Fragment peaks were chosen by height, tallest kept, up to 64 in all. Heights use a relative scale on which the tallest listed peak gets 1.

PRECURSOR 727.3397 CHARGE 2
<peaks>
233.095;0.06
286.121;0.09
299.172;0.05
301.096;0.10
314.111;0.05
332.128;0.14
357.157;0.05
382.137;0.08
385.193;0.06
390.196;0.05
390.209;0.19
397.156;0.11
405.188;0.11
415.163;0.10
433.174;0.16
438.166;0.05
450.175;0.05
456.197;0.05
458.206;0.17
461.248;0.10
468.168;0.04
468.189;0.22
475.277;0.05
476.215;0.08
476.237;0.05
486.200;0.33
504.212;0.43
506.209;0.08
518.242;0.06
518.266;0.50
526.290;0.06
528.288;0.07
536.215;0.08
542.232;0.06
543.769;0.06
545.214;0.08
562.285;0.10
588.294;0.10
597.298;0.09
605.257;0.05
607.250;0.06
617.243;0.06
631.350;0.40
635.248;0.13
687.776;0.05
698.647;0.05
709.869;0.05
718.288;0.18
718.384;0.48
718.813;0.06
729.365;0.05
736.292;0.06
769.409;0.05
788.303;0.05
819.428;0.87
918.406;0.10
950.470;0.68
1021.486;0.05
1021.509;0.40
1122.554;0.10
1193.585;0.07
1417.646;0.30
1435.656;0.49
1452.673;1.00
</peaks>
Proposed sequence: EMATAMTSLGASQR [99%]
PTMs: none; Calculated monoisotopic mass: 1452.6701 Da; Cleavages seen: 10 of 13; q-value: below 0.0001; Protein: Sec-independent protein translocase protein TatC (tatC, B2UN92); Residues: 57-70; Observed mass: 1452.665 Da; Residues whose order the peaks leave open: E1-M2, S12-R14
Fragment annotation:
| m/z | ion |
|---|---|
| 390.209 | y3+ |
| 461.248 | y4+ |
| 518.266 | y5+ |
| 631.350 | y6+ |
| 718.384 | y7+ |
| 819.428 | y8+ |
| 950.470 | y9+ |
| 1021.509 | y10+ |
| 1122.554 | y11+ |
| 1193.585 | y12+ |
| 597.298 | y12++ |
| 332.128 | b3+ |
| 433.174 | b4+ |
| 504.212 | b5+ |
| 635.248 | b6+ |
| 736.292 | b7+ |
| 588.294 | y12-H2O++ |
| 314.111 | b3-H2O+ |
| 415.163 | b4-H2O+ |
| 486.200 | b5-H2O+ |
| 617.243 | b6-H2O+ |
| 718.288 | b7-H2O+ |
| 918.406 | b9-H2O+ |
| 233.095 | a2+ |
| 476.215 | a5+ |

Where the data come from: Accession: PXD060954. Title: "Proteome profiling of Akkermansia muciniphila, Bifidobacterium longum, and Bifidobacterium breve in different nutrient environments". The sample was sourced from Akkermansia muciniphila ATCC BAA-835. Experimental condition: strain: ATCC BAA-835; treatment: monoculture; medium: BHI base medium; material: cell pellet; time: 24 h. The digesting enzyme was trypsin. The data come from timsTOF Pro.